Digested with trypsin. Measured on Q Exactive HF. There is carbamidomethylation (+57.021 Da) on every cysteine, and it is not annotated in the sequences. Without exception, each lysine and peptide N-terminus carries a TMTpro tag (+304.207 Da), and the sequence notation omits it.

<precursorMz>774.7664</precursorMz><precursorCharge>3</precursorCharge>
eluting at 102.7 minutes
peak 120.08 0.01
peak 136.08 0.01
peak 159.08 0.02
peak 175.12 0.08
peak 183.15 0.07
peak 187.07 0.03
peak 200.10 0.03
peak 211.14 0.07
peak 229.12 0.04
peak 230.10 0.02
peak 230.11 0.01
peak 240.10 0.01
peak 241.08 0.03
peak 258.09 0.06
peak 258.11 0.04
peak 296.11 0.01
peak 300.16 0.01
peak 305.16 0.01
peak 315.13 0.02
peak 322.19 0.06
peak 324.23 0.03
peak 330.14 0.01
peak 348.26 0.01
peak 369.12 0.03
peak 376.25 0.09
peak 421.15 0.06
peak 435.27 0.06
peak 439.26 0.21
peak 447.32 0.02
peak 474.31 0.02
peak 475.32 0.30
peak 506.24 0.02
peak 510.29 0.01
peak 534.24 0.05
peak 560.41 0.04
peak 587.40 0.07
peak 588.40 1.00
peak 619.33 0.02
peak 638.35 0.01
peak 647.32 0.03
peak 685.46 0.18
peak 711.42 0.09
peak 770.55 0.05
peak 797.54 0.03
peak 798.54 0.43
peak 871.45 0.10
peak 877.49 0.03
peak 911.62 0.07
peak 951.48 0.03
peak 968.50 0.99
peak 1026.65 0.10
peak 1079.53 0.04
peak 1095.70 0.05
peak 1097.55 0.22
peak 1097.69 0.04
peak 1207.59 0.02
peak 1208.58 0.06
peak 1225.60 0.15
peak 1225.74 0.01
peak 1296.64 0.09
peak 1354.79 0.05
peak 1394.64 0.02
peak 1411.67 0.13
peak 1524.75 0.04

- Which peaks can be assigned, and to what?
  imm. F: 120.08
imm. Y: 136.08
int(DA-CO): 159.08
y1: 175.12
int(LP-CO): 183.15
int(DA): 187.07
int(AQ): 200.10
int(LP): 211.14
int(LD): 229.12
int(PC-CO): 230.10
int(QE-CO): 230.11
int(QE-H2O): 240.10
int(PC): 258.09
int(QE): 258.11
int(LDA): 300.16
y2-NH3: 305.16
int(DAQ): 315.13
y2: 322.19
int(LPL): 324.23
a1: 348.26
b1: 376.25
int(PCY): 421.15
y3: 435.27
int(PLLD): 439.26
a2: 447.32
b2: 475.32
int(PLLDA): 510.29
int(PCYL): 534.24
a3: 560.41
b3: 588.40
int(PLLDAQ): 638.35
int(PCYLL): 647.32
b4: 685.46
y5: 711.42
a5: 770.55
b5: 798.54
y6: 871.45
b6: 911.62
y7-NH3: 951.48
y7: 968.50
b7: 1026.65
y8-H2O: 1079.53
y8: 1097.55
b8: 1097.69
y9-H2O: 1207.59
y9-NH3: 1208.58
y9: 1225.60
b9: 1225.74
y10: 1296.64
b10: 1354.79
y11-NH3: 1394.64
y11: 1411.67
y12: 1524.75

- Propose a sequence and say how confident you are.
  {"AVLPLLDAQEPCYLLFR": "99%"}

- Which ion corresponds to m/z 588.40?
  m/z 588.40 is assigned as b3, that is, the first 3 residues (AVL), charge 1+.

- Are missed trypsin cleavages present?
  Zero.

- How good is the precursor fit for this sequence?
  Theoretical m/z = 774.7665, thus error = -0.2 ppm.

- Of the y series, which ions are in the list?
  y1, y2, y3, y5, y6, y7, y8, y9, y10, y11 and y12.